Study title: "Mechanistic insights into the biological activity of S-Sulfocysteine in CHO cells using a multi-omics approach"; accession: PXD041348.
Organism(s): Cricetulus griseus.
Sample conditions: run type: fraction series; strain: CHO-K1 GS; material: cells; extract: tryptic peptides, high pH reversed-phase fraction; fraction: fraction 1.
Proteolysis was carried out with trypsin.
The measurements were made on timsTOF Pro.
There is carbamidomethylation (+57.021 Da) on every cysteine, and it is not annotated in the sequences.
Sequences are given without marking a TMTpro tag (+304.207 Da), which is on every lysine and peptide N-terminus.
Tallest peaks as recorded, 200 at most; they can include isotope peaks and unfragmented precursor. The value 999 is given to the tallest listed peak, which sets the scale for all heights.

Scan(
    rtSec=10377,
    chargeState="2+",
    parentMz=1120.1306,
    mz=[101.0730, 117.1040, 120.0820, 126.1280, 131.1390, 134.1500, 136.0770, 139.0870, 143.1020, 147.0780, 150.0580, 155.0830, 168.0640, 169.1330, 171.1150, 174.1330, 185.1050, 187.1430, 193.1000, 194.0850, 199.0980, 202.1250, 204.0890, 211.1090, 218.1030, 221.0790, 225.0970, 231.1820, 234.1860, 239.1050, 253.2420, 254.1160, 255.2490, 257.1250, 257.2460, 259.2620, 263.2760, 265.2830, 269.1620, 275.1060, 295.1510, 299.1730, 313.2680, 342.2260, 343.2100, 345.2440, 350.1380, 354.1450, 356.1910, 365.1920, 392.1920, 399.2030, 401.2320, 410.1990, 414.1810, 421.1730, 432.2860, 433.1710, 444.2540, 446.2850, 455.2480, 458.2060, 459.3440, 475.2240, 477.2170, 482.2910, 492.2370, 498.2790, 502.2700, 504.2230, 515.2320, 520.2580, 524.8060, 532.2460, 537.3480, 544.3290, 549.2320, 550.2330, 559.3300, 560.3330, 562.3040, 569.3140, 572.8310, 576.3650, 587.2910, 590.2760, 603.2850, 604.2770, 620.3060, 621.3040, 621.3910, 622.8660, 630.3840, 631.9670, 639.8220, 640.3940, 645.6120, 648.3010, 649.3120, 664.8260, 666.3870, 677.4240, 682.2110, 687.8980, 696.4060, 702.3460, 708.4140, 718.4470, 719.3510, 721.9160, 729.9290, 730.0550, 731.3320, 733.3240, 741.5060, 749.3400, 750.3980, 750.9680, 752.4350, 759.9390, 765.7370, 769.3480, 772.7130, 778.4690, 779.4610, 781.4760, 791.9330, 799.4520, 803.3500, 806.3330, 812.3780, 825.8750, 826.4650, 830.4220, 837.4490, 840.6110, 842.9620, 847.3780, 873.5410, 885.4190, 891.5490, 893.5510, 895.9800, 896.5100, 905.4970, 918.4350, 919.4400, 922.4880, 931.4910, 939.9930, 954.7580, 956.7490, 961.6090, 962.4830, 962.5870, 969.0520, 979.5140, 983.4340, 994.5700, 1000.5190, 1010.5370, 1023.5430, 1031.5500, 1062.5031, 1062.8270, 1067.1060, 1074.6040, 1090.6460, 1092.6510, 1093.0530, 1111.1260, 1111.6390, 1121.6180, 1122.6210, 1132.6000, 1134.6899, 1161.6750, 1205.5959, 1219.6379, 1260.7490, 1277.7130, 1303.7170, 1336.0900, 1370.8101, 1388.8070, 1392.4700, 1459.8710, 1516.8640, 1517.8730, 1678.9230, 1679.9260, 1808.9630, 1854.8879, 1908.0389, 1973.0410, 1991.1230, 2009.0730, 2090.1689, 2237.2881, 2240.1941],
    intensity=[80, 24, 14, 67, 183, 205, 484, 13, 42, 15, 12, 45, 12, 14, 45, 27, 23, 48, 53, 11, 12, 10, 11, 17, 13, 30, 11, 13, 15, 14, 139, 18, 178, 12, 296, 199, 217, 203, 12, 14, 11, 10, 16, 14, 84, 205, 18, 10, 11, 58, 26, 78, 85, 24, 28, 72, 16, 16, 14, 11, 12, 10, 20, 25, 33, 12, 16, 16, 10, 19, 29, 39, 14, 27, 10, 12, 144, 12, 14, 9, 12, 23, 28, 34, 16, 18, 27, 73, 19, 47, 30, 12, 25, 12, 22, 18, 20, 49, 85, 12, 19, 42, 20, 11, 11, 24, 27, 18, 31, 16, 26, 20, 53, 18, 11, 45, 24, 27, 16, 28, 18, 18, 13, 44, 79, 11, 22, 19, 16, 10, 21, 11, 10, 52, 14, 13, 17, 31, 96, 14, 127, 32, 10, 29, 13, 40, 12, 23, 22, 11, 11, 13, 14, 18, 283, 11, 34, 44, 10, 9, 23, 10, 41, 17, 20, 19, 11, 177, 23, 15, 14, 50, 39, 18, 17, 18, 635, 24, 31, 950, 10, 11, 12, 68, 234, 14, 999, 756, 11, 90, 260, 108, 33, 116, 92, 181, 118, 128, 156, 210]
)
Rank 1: TGLTTLAQAVQAGYEVTVL (confidence 99%)
Modifications: only the fixed ones
Chemical formula: C94[13C]7H168N22[15N]2O32
Backbone bonds with an ion: 15 of 18
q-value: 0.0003
Protein match: Flavin reductase (NADPH) (Blvrb, A0A9J7JXS9)
Residues: 15-33
Cleavage: one end was not made by the enzyme
Peak labels: 126.1280 reporter, 131.1390 reporter, 134.1500 reporter, 136.0770 imm. Y, 257.1250 int(QAG), 299.1730 int(QAV), 356.1910 int(VQAG), 421.1730 int(AGYE), 576.3650 b3, 677.4240 b4, 778.4690 b5, 873.5410 b6-H2O, 891.5490 b6, 962.4830 y9-NH3, 962.5870 b7, 979.5140 y9, 1090.6460 b8, 1111.1260 precursor-H2O^2+, 1132.6000 y11-NH3, 1161.6750 b9, 1260.7490 b10, 1370.8101 b11-H2O, 1388.8070 b11, 1459.8710 b12, 1516.8640 b13, 1517.8730 b13 13C, 1679.9260 b14, 1808.9630 b15, 1908.0389 b16, 2009.0730 b17, 2090.1689 b18-H2O